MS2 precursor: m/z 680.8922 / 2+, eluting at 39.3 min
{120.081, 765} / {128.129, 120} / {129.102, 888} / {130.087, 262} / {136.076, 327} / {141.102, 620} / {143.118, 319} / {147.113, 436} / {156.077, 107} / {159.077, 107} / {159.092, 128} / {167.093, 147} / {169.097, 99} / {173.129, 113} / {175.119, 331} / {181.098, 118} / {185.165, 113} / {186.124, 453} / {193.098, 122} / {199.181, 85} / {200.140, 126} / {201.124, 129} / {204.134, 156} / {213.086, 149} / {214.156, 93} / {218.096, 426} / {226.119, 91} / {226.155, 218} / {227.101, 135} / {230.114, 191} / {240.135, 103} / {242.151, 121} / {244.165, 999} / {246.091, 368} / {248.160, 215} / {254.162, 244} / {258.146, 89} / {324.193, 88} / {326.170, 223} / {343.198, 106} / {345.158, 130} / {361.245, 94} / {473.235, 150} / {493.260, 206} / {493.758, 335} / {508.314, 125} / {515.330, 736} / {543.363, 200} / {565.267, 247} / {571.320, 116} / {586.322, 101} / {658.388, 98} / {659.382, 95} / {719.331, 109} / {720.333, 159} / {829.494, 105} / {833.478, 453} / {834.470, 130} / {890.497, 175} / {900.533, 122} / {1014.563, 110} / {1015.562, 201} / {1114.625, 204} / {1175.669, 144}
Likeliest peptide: K[Carbamidomethyl]TQIPEVFLTK (60%); else [Carbamidomethyl]-KTQIPEVFLTK (30%)
These differ only in where the modification sits.
Protein: Vitamin D-binding protein (GC, Q3MHN5)
Position in protein: 352-362
Organism: Bos taurus
Explained peaks, taking the likeliest candidate: F immonium = 120.081, y1-H2O = 129.102, y1-NH3 = 130.087, y1 = 147.113, y2 = 248.160, y3 = 361.245, y4 = 508.314, y7 = 833.478, y10 = 1175.669

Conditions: The specimen is from Megalocytivirus sp. Sample conditions: strain: FD201807; material: supernatant of virus-infected cells; genome: OQ475017. Digested with trypsin. Spectra from Q Exactive HF, fragmentation method HCD.